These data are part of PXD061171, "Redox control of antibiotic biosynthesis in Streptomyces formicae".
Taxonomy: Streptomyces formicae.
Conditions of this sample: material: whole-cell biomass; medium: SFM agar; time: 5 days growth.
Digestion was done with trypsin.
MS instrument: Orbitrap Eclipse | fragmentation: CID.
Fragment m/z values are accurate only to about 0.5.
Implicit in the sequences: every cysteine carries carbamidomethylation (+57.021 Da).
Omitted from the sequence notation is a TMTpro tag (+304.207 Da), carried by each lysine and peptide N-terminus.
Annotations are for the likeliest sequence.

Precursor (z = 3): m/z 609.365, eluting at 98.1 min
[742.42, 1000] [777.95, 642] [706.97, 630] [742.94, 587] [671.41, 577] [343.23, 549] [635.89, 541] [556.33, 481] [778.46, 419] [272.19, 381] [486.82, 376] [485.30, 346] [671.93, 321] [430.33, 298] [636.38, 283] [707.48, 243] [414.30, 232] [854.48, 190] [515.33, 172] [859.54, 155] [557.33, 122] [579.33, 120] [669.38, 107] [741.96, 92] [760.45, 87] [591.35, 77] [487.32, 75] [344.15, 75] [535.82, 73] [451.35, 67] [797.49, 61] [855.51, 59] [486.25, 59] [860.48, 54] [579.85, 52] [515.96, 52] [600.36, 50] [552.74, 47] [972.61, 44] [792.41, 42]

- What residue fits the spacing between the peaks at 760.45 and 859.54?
  Here the gap is 99.09, a match for valine (V) with its residue mass of 99.07.

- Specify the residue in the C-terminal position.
  Arginine, symbol R.

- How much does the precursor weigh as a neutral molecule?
  Neutral mass: 1825.073 Da; formula: (m/z − 1.00728) × 3.

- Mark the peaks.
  {"272.19": "y2", "343.23": "y3", "414.30": "y4", "485.30": "y5", "556.33": "y6", "669.38": "y7", "797.49": "y8", "854.48": "y9", "591.35": "y12++", "760.45": "b4", "859.54": "b5", "430.33": "b5++", "972.61": "b6", "579.33": "b8++", "635.89": "b9++", "671.41": "b10++", "706.97": "b11++", "742.94": "b12++", "777.95": "b13++", "515.33": "b7++ or b2-NH3", "486.25": "y5 13C", "557.33": "y6 13C", "855.51": "y9 13C", "860.48": "b5 13C"}

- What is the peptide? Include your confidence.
  QVIDVLGQIAAAAPR (0.99)

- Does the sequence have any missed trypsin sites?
  Missed sites: 0.

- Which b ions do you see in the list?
  b4, b5, b6, b8, b9, b10, b11, b12 and b13.

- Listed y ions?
  y2, y3, y4, y5, y6, y7, y8, y9 and y12.